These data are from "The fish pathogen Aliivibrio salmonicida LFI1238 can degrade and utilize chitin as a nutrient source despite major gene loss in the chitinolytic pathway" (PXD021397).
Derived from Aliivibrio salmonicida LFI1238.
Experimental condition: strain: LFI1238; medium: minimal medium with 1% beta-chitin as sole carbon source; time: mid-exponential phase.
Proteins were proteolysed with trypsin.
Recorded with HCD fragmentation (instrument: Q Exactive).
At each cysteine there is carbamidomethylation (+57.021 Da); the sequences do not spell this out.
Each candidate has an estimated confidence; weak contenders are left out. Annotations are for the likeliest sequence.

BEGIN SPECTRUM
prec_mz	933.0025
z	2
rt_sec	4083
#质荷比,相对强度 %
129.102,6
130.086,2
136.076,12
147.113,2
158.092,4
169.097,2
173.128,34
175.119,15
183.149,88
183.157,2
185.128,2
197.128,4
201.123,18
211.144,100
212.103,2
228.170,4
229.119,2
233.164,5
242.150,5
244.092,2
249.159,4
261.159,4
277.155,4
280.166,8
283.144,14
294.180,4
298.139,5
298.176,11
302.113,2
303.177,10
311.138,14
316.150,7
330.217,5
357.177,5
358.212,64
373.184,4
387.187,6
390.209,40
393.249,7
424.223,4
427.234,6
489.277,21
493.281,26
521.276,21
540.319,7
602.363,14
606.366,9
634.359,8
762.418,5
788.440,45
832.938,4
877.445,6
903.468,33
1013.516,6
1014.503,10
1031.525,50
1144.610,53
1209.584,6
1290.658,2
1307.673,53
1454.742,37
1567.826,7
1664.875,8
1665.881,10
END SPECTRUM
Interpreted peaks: 175.119 y1, 303.177 y3, 390.209 y4, 489.277 y5, 602.363 y6, 788.440 y7, 903.468 y8, 1031.525 y9, 1144.610 y10, 1307.673 y11, 1454.742 y12, 1567.826 y13, 1664.875 y14, 832.938 y14++, 201.123 b2, 298.176 b3, 158.092 y1-NH3, 373.184 y4-NH3, 1013.516 y9-H2O, 1014.503 y9-NH3, 1290.658 y11-NH3, 280.166 b3-H2O, 393.249 b4-H2O, 540.319 b5-H2O, 173.128 a2, 183.149 internal IP-CO, 211.144 internal IP, 233.164 internal LF-CO, 242.150 internal LQ, 244.092 internal QD, 249.159 internal YL-CO, 261.159 internal LF, 277.155 internal YL, 283.144 internal FY-CO, 302.113 internal DW, 311.138 internal FY, 357.177 internal LQD, 358.212 internal PLF, 424.223 internal LFY, 521.276 internal PLFY, 634.359 internal PLFYL, 762.418 internal PLFYLQ, 136.076 Y immonium, 1665.881 y14 M+1
Putative peptide: SIPLFYLQDWLVSGAR 0.99
Modifications: none
Chemical formula: C89H133N21O23
Protein match: Chemotaxis protein CheA (cheA, B6EJB7)
Species: Aliivibrio salmonicida
Neutral mass: 1863.990 Da
Residues whose order the peaks leave open: S1-I2, G14-A15